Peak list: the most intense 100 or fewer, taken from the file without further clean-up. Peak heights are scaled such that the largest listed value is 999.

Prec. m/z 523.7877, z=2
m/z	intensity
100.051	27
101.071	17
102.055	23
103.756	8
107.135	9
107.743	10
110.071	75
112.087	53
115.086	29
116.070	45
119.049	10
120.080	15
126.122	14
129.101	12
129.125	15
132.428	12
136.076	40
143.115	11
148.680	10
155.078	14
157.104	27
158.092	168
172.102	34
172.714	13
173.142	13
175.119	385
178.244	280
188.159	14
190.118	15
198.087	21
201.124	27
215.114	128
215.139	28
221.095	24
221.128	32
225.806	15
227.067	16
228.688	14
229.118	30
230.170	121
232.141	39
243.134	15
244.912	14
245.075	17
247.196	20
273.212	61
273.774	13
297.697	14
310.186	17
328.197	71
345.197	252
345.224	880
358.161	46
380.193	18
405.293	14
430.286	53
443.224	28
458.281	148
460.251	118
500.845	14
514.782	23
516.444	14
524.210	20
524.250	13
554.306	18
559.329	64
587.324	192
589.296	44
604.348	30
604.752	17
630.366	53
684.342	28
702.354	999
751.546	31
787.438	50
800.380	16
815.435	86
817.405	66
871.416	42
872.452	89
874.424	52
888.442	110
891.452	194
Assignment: (+229.16)-DLEDLGR, probability 99%
Modifications: a TMT 6/10/11-plex tag on the N-terminus
Molecular formula: C41[13C]4H76N11[15N]O16
Calculated mass: 1045.5607 Da
Mass error: +0.2 ppm
Bonds covered: 6 of 6
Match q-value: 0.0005
Precursor neutral mass: 1045.561 Da
Identified fragments: 102.055 immonium E, 112.087 immonium R-NH3, 126.122 reporter ion, 129.125 reporter ion, 158.092 y1-NH3, 175.119 y1, 201.124 int(DL-CO), 215.114 y2-NH3, 215.139 int(LE-CO), 227.067 int(ED-H2O), 229.118 int(DL), 230.170 tag ion, 232.141 y2, 243.134 int(LE), 245.075 int(ED), 328.197 y3-NH3, 345.197 b1, 345.224 y3, 358.161 int(LED), 430.286 a2, 443.224 y4-NH3, 458.281 b2, 460.251 y4, 514.782 precursor-H2O^2+, 559.329 a3, 587.324 b3, 589.296 y5, 684.342 b4-H2O, 702.354 b4, 787.438 a5, 815.435 b5, 872.452 b6

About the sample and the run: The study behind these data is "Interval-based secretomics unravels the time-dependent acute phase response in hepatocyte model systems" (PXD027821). The analysed material came from Homo sapiens. Sample details: material: secretome (cell culture supernatant). Protease for the digest: trypsin. Spectrometer: Q Exactive.